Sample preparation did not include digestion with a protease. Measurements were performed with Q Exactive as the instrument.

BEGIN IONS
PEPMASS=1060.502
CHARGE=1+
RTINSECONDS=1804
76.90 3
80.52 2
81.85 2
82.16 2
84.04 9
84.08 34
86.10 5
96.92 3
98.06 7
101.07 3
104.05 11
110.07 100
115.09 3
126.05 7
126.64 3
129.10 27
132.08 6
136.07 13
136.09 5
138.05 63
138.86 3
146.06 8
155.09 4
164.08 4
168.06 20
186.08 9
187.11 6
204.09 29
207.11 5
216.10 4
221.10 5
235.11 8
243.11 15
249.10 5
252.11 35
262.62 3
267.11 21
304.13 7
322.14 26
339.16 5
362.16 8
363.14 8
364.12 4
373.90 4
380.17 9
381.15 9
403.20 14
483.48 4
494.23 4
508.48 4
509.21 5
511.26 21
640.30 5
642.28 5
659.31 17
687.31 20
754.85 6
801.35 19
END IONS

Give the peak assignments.
84.04 (immonium E-H2O), 86.10 (immonium L/I), 101.07 (immonium Q), 110.07 (immonium H), 136.07 (immonium Y), 207.11 (a2), 235.11 (b2), 322.14 (b3), 363.14 (EHN-H2O internal), 380.17 (HNQ internal), 381.15 (EHN internal), 403.20 (b4-H2O), 494.23 (y4-NH3), 509.21 (EHNQ internal), 511.26 (y4), 640.30 (y5), 659.31 (a6), 687.31 (b6), 801.35 (b7)

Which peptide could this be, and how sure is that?
AYSVEHNQL, very high, 99%

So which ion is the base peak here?
The peak at m/z 110.07 is the ion immonium H, which here means the immonium ion of histidine.

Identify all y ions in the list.
y4 and y5.